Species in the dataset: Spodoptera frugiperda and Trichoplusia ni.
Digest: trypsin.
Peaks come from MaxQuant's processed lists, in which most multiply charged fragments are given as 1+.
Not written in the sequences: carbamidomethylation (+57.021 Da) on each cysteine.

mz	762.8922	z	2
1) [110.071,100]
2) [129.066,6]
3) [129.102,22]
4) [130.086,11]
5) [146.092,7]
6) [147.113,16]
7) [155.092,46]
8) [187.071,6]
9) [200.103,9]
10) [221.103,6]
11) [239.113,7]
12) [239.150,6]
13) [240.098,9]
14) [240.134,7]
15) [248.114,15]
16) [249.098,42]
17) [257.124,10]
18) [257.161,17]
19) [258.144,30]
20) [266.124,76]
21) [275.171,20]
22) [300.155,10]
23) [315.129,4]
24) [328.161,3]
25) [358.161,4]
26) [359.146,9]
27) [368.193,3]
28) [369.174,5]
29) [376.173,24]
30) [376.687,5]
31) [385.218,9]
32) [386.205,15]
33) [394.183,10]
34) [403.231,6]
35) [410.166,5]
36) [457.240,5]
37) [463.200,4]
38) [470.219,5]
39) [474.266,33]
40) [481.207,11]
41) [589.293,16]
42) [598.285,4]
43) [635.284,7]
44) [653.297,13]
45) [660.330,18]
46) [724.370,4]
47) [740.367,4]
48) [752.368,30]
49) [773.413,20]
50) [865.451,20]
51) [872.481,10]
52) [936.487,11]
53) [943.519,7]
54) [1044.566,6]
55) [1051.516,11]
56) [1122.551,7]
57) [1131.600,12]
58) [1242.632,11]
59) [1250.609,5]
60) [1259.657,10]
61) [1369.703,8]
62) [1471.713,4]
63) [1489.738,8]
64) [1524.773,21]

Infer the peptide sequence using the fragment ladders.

Precursor m/z = 762.8922, charge = 2+, neutral mass = 1523.770 Da.

y fragments, read from the C-terminus, starting with one water and one proton (19.018):
y1 147.113: +128.095 = K
y2 275.171: +128.058 = Q
y3 403.231: +128.060 = Q
y4 474.266: +71.035 = A
y5 589.293: +115.027 = D
y6 660.330: +71.037 = A
y7 773.413: +113.083 = L/I
y8 872.481: +99.068 = V
y9 943.519: +71.038 = A
y10 1044.566: +101.047 = T
y11 1131.600: +87.034 = S
y12 1259.657: +128.057 = Q
Gap from the last y ion to MH+: 265.12 = a gap that could be H + Q

The b ladder begins at 1.007 (a proton) and is read from the N-terminus:
b2 266.124: +265.117 = a gap that could be H + Q
b3 394.183: +128.059 = Q
b ion 653.297: +259.114 = a gap that could be C(+57.02) + V, or M + Q
b ion 752.368: +99.071 = V
b ion 865.451: +113.083 = L/I
b ion 936.487: +71.036 = A
b ion 1051.516: +115.029 = D
b ion 1122.551: +71.035 = A
b ion 1250.609: +128.058 = Q
Going from the last b ion to the whole peptide (MH+ minus water): 256.16 = a gap that could be K + Q

Together the steps give [265.117 Da]QSTAVLADAQQK, with each open stretch written as its mass. L is written for L/I.

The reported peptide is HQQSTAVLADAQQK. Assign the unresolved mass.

265.117: HQ, 265.117 by calculation
The whole peptide comes to 1523.769 Da, against 1523.770 measured.

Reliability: 99%
Ion assignments:
  110.071 immonium H
  129.102 y1-H2O
  130.086 y1-NH3
  147.113 y1
  187.071 int AD
  200.103 int AQ
  248.114 b2-H2O
  249.098 b2-NH3
  257.124 int QQ
  257.161 y2-H2O
  258.144 y2-NH3
  266.124 b2
  275.171 y2
  300.155 int LAD
  315.129 int DAQ
  328.161 int AQQ
  376.173 b3-H2O
  376.687 b7^2
  385.218 y3-H2O
  386.205 y3-NH3
  394.183 b3
  403.231 y3
  457.240 y4-NH3
  463.200 b4-H2O
  474.266 y4
  589.293 y5
  635.284 b6-H2O
  653.297 b6
  660.330 y6
  724.370 a7
  752.368 b7
  773.413 y7
  865.451 b8
  872.481 y8
  936.487 b9
  943.519 y9
  1044.566 y10
  1051.516 b10
  1122.551 b11
  1131.600 y11
  1242.632 y12-NH3
  1250.609 b12
  1259.657 y12
  1369.703 y13-H2O
  1524.773 prec